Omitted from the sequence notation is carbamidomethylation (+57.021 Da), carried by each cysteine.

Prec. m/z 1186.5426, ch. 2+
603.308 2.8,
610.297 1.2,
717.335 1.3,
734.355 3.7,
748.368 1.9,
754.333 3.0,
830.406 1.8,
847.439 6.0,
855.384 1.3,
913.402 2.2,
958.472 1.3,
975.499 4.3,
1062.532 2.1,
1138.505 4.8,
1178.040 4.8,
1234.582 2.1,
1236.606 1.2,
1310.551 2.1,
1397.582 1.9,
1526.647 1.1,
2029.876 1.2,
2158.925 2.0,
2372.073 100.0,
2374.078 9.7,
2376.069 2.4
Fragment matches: 603.308 (b5), 717.335 (b6-17), 734.355 (b6), 754.333 (y8), 830.406 (b7-17), 847.439 (b7), 855.384 (y9), 958.472 (b8-17), 975.499 (b8), 1062.532 (b9), 1138.505 (y12), 1234.582 (b11), 1310.551 (y14), 1397.582 (y15), 2372.073 (precursor)
Top hit: VIENFMIQSGDPEGTGSGDAGYK, probability 90%
Modified residues: none | Chemical formula: C101H154N26O38S | Precursor error: +2.9 ppm | Cleavages seen: 8 of 22 | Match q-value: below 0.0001 | Measured neutral mass: 2371.071 Da | Order taken from the database: V1-F5, G10-D11, P12-G14, G16-K23

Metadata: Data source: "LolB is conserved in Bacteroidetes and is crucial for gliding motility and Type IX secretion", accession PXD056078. Organism(s): Flavobacterium johnsoniae. Protease used: trypsin. Instrument: timsTOF Pro.